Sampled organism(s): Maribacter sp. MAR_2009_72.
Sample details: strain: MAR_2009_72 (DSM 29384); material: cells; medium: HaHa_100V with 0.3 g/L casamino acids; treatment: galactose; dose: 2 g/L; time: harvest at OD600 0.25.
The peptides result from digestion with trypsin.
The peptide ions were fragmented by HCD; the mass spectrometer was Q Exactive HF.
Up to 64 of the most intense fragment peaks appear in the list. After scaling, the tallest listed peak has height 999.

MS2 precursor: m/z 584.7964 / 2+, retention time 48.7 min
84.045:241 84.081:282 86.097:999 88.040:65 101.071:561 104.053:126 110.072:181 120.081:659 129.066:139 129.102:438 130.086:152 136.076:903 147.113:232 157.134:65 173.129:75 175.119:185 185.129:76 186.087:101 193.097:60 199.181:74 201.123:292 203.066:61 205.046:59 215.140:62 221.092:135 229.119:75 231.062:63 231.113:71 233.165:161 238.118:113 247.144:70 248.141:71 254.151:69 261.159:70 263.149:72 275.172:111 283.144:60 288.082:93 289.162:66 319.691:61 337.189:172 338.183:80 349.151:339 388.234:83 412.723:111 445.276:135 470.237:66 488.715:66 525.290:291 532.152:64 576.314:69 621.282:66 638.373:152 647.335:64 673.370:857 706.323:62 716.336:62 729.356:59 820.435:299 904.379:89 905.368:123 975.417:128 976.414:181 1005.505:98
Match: YGQFPMGLGAK
Match confidence: 99%
Lower-ranked matches: none in contention
Calculated mass: 1167.5747 Da | Precursor mass error: +3.1 ppm | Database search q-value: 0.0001 | Measured neutral mass: 1167.578 Da | Stretches of unproven order: Y1-G2, G7-L8, G9-A10
Annotation:
84.045 241 imm Q-NH3
84.081 282 imm K-NH3
86.097 999 imm L/I
88.040 65 ?
101.071 561 imm Q
104.053 126 imm M
110.072 181 ?
120.081 659 imm F
129.066 139 int GA
129.102 438 y1-H2O
130.086 152 y1-NH3
136.076 903 imm Y
147.113 232 y1
157.134 65 ?
173.129 75 ?
175.119 185 ?
185.129 76 ?
186.087 101 int GQ
193.097 60 a2
199.181 74 ?
201.123 292 y2-NH3
203.066 61 ?
205.046 59 ?
215.140 62 ?
221.092 135 b2
229.119 75 ?
231.062 63 ?
231.113 71 ?
233.165 161 ?
238.118 113 ?
247.144 70 ?
248.141 71 ?
254.151 69 ?
261.159 70 ?
263.149 72 ?
275.172 111 y3
283.144 60 ?
288.082 93 ?
289.162 66 ?
319.691 61 ?
337.189 172 y7++
338.183 80 ?
349.151 339 b3
388.234 83 ?
412.723 111 ?
445.276 135 y5
470.237 66 ?
488.715 66 ?
525.290 291 ?
532.152 64 ?
576.314 69 y6
621.282 66 ?
638.373 152 ?
647.335 64 ?
673.370 857 y7
706.323 62 ?
716.336 62 ?
729.356 59 ?
820.435 299 y8
904.379 89 ?
905.368 123 ?
975.417 128 ?
976.414 181 ?
1005.505 98 ?